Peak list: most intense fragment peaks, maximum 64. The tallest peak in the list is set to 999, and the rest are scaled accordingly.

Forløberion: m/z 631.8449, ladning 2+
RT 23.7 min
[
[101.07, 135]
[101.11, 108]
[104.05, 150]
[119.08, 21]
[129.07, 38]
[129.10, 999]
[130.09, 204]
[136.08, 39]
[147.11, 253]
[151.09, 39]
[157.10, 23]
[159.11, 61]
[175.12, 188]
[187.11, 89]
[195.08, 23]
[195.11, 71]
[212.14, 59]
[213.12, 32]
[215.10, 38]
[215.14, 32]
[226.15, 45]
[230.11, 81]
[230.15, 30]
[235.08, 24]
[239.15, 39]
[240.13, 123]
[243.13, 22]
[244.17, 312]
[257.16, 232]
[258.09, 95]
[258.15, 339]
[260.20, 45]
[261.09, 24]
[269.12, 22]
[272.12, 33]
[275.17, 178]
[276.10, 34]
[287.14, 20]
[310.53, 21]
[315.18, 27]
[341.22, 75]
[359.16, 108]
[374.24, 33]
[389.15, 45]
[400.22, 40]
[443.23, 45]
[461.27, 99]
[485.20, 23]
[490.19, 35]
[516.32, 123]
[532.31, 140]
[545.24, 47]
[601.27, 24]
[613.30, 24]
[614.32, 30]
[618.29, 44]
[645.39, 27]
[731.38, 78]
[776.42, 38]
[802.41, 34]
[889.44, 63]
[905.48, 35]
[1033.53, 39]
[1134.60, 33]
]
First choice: KTQEMIASVQK
Reliability: 99%
Mods: none; Molecular formula: C53H95N15O18S; Share of listed intensity explained: 63%; Bonds covered: 9 of 10; Protein: Sec translocon accessory complex subunit YajC (HMPREF9195_00362, A0AA87NVK5); Residues: 43-53; Order not fixed by the main ion series: E4-M5
Ions assigned: 101.07 imm Q, 101.11 a(1), 104.05 imm M, 129.10 y(1)-H2O, 130.09 y(1)-NH3, 147.11 y(1), 212.14 b(2)-H2O, 213.12 b(2)-NH3, 230.15 b(2), 257.16 y(2)-H2O, 258.15 y(2)-NH3, 275.17 y(2), 359.16 internal TQE, 374.24 y(3), 389.15 internal QEM, 461.27 y(4), 490.19 internal TQEM, 532.31 y(5), 601.27 b(5)-NH3, 618.29 b(5), 645.39 y(6), 731.38 b(6), 802.41 b(7), 889.44 b(8), 905.48 y(8), 1033.53 y(9), 1134.60 y(10)

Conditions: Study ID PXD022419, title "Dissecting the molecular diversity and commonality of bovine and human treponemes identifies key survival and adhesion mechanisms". The sample: organism: Treponema sp. T19; material: cell pellet. Protease for the digest: trypsin. Spectra from Q Exactive.